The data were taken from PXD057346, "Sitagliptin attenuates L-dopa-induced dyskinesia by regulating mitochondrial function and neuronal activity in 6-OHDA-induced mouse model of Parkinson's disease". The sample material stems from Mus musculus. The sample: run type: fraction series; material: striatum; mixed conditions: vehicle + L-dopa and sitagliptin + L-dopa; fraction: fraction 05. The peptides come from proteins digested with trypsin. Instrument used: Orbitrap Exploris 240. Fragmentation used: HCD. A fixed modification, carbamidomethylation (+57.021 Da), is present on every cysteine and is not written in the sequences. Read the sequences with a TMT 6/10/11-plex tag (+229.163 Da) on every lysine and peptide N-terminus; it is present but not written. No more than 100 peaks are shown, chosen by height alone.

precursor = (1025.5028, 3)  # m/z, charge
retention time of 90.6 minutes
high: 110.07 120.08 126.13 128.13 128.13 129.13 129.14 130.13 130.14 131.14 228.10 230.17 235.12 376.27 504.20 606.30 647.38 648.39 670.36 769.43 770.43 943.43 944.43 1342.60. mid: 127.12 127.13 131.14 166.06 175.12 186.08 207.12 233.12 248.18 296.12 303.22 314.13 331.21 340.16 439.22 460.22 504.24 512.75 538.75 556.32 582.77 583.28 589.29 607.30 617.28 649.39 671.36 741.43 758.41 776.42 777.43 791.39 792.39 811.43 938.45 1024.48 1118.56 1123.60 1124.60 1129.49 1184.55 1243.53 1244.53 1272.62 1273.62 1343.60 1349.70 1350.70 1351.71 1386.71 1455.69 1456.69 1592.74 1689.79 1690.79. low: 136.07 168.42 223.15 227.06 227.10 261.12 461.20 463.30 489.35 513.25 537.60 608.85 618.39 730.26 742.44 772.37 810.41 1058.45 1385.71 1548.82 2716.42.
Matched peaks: 175.12 is y1 +R | 943.43 is y7 | 1058.45 is y8 +D | 1129.49 is y9 +A | 1243.53 is y10 +N | 1342.60 is y11 +V | 1455.69 is y12 +L | 1592.74 is y13 +H | 1689.79 is y14 +P | 331.21 is b1 +T | 556.32 is b3 +PQ | 670.36 is b4 +N | 769.43 is b5 +V | 1272.62 is b9 | 1385.71 is b10 +L | 810.41 is b12²⁺ +PH | 303.22 is a1 | 741.43 is a5 | 340.16 is internal PQN | 439.22 is internal PQNV | 504.20 is internal PYQD | 617.28 is internal PYQDL | 110.07 is imm(H) | 120.08 is imm(F) | 136.07 is imm(Y) | 230.17 is tag ion | 126.13 is reporter | 127.12 is reporter | 127.13 is reporter | 128.13 is reporter | 128.13 is reporter | 129.13 is reporter | 129.14 is reporter | 130.13 is reporter | 130.14 is reporter | 131.14 is reporter | 131.14 is reporter | 671.36 is b4 M+1 | 742.44 is a5 M+1 | 770.43 is b5 M+1 | 944.43 is y7 M+1 | 1244.53 is y10 M+1 | 1273.62 is b9 M+1 | 1343.60 is y11 M+1 | 1386.71 is b10 M+1 | 1456.69 is y12 M+1 | 1690.79 is y14 M+1
Assignment: TPQNVPYQDLPHLVNADGQYLFCR [confident]
Modifications: only the fixed ones; Molecular formula: C135[13C]4H209N36[15N]O40S; Mass error: -13.6 ppm; Backbone bonds with an ion: 14 of 23; Source protein: Monoglyceride lipase (Mgll, O35678); Organism: Mus musculus; Measured neutral mass: 3073.487 Da; Residues the ladder does not order: P2-Q3, P6-D9, G18-C23
Looks chimeric with: GTM[Oxidation]APSFSSAAGQLATPESFIEPSSK/3 at m/z 1024.84, with 376.27 is y1 | 463.30 is y2 | 606.30 is b4 | 647.38 is y4 | 776.42 is y5 | 1024.48 is b8 | 1123.60 is y8 | 1349.70 is y10